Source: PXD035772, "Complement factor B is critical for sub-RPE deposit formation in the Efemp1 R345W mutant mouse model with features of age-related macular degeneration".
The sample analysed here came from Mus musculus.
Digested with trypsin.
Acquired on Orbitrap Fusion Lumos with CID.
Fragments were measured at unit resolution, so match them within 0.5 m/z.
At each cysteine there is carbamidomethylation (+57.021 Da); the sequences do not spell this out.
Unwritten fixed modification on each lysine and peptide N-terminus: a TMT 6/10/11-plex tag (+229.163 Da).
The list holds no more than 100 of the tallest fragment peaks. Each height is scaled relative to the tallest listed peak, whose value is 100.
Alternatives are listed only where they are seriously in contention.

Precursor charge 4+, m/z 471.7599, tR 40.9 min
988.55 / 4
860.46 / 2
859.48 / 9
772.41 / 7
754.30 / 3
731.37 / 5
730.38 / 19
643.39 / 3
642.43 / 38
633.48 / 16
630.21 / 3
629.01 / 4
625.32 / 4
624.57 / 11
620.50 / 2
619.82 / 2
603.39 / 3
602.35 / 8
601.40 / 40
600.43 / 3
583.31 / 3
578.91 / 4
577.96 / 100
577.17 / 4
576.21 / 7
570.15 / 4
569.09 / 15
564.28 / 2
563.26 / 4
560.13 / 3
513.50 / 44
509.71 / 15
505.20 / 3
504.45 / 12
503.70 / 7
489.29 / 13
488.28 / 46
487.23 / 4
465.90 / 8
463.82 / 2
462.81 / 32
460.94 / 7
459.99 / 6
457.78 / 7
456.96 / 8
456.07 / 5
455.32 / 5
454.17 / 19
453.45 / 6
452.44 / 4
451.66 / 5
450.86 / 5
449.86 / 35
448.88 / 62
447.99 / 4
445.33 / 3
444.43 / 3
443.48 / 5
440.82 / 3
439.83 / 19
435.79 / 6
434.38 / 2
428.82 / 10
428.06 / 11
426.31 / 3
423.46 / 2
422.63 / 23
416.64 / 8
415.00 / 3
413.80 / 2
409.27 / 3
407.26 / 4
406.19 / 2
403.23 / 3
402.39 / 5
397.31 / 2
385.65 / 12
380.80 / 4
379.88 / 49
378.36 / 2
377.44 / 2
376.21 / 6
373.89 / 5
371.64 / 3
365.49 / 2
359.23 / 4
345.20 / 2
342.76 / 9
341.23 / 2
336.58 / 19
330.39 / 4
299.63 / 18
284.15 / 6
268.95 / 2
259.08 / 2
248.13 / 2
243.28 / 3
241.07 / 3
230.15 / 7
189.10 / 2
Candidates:
1. EELEEEHRVQK, probability 0.99
PTMs: only the fixed ones | Formula: C75[13C]8H136N20[15N]2O27 | Mass error: -2.6 ppm | Backbone bonds with an ion: 8 of 10 | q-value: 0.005 | Protein: Matrix-remodeling-associated protein 7 (Mxra7, Q9CZH7) | Species: Mus musculus | Order taken from the database: H7-R8, Q10-K11
Assigned peaks: 299.63 = y5+++, 342.76 = y6+++, 385.65 = y7+++, 428.06 = b8+++, 448.88 = y5++, 488.28 = b2, 489.29 = b2 M+1, 504.45 = y2, 509.71 = y10+++, 513.50 = y6++, 569.09 = y7-H2O++, 577.96 = y7++, 601.40 = b3, 602.35 = b3 M+1, 642.43 = y8++, 730.38 = b4, 731.37 = b4 M+1, 859.48 = b5, 860.46 = b5 M+1, 988.55 = b6